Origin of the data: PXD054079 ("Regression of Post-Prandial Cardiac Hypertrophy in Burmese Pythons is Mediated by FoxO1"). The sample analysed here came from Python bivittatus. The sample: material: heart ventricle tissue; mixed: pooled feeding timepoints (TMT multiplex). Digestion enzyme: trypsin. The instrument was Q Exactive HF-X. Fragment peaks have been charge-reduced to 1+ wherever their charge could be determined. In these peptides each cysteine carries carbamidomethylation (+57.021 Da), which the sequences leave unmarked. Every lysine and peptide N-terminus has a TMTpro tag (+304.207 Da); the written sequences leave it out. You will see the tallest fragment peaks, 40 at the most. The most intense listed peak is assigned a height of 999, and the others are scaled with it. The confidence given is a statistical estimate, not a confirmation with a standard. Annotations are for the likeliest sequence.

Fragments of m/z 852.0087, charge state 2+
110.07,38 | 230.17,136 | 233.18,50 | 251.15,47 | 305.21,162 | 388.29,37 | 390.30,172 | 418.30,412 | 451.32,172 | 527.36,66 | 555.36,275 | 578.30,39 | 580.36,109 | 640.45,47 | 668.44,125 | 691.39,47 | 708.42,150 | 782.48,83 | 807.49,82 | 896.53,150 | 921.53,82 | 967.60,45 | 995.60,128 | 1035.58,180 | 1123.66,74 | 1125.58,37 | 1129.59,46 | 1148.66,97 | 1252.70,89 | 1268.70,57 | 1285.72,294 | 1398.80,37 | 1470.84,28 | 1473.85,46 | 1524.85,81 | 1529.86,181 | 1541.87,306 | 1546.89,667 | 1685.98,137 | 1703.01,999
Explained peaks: 110.07 [imm H], 251.15 [internal-HL], 305.21 [tag ion], 390.30 [a1], 418.30 [b1], 451.32 [y1], 527.36 [a2], 555.36 [b2], 580.36 [y2], 640.45 [a3], 668.44 [b3], 691.39 [y3-NH3], 708.42 [y3], 782.48 [b4], 807.49 [y4], 896.53 [b5], 921.53 [y5], 967.60 [a6], 995.60 [b6], 1035.58 [y6], 1123.66 [b7], 1148.66 [y7], 1252.70 [b8], 1268.70 [y8-NH3], 1285.72 [y8], 1703.01 [parent]
Peptide call: IHLNNVQEK (confidence 0.99)
Modified residues: only the fixed ones
Chemical formula: C63[13C]14H129N17[15N]4O21
Calculated mass: 1702.0023 Da
Source protein: LOW QUALITY PROTEIN: coiled-coil domain-containing protein 141 (CCDC141, A0A9F2N2T5)
Location: 824-832
Order not shown by the fragments: none